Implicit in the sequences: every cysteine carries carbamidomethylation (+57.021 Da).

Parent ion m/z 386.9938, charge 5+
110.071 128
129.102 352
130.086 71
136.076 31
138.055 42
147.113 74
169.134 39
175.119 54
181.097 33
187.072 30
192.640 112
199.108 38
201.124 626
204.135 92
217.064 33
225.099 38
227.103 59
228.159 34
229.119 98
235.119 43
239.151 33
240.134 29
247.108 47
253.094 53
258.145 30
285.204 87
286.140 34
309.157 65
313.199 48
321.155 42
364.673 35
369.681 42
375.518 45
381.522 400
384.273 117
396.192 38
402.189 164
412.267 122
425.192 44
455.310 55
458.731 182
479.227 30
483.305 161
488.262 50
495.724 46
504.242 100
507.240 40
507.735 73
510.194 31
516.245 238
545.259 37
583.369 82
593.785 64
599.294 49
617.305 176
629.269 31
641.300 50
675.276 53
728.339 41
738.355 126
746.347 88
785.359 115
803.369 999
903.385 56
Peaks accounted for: y(1) +K = 147.113, y(2) +G = 204.135, y(6) = 504.242, y(7) +H = 641.300, y(7)^2 = 321.155, y(8) +P = 738.355, y(8)^2 = 369.681, y(10)^2 +DH = 495.724, y(11)^2 +V = 545.259, y(12)^2 +P = 593.785, y(12)^3 = 396.192, b(3) +VRG = 313.199, b(4) +V = 412.267, b(5) +A = 483.305, y(1)-H2O = 129.102, y(1)-NH3 = 130.086, b(2)-NH3 = 239.151, a(3) = 285.204, a(4) = 384.273, a(5) = 455.310, Imm-H = 110.071
Top hit: VRGVAM(+15.99)NPVDHPHGGGEGK isolated at M+1
Certainty: probable, 90%
Mods: oxidation on M6; Formula: C80H128N28O26S; Precursor neutral mass: 1929.933 Da (M+1 peak); Residues the ladder does not order: V1-G3, M6-N7, D10-H11, G14-E17

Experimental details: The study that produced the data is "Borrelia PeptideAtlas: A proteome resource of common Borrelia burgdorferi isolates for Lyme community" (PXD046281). Species sampled: Borreliella burgdorferi. Recorded for this sample: run type: fraction series; strain: B31-5A4; extract: total proteome, high pH reversed-phase fractionation; fraction: fraction 8.